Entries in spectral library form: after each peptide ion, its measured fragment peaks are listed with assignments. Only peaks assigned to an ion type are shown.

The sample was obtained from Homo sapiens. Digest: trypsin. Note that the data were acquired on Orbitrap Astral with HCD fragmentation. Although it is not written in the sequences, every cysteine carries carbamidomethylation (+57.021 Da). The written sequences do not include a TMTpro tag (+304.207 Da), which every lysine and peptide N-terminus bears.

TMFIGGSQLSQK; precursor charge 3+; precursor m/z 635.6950
120.080 65 immonium F
281.680 31 y2-NH3++
451.319 100 y1
537.304 57 b2
579.379 23 y2
666.409 59 y3
684.372 72 b3
797.454 59 b4
854.471 17 b5
911.503 25 b6
998.526 22 b7
Reliability: 99%

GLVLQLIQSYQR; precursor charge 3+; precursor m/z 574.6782
136.075 45 immonium Y
175.118 18 y1
225.109 16 y3-NH3++
242.150 21 internal LQ
292.130 13 internal YQ
447.326 16 a2
475.321 100 b2
546.397 29 a3
553.269 32 y4
681.332 94 y5
687.473 51 b4
794.412 47 y6
815.529 36 b5
907.502 60 y7
Reliability: 99%

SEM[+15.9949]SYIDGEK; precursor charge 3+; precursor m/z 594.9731
136.075 100 immonium Y
305.214 26 whole tag
392.249 11 b1
451.317 45 y1
521.292 14 b2
580.360 10 y2
604.325 18 b3-CH4SO
637.386 20 y3
668.326 27 b3
727.362 11 a4
737.356 15 b4-H2O
752.408 39 y4
755.354 58 b4
1031.498 13 b6
Reliability: 99%

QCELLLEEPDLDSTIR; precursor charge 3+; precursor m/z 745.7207
175.119 23 y1
305.214 25 whole tag
433.275 17 b1
476.281 24 y4
704.395 34 y6
722.344 100 b3
807.434 21 a4
819.422 22 y7
835.429 79 b4
916.471 65 y8
1045.513 15 y9
1174.571 15 y10
Reliability: 99%

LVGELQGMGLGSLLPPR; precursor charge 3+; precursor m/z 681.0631
158.092 12 y1-NH3
171.112 12 internal GL
175.120 31 y1
183.148 12 internal LP-CO
186.086 19 internal QG
187.070 10 internal GE
211.143 11 internal LP
242.150 12 internal LQ
246.091 14 internal GMG
352.196 20 y3-NH3
369.224 85 y3
418.304 32 b1
482.309 9 y4
517.367 31 b2
574.389 21 b3
703.428 100 b4
739.443 47 y7
816.508 22 b5
909.548 30 y9
944.572 15 b6
1001.590 26 b7
1040.586 21 y10
1097.613 26 y11
Reliability: 99%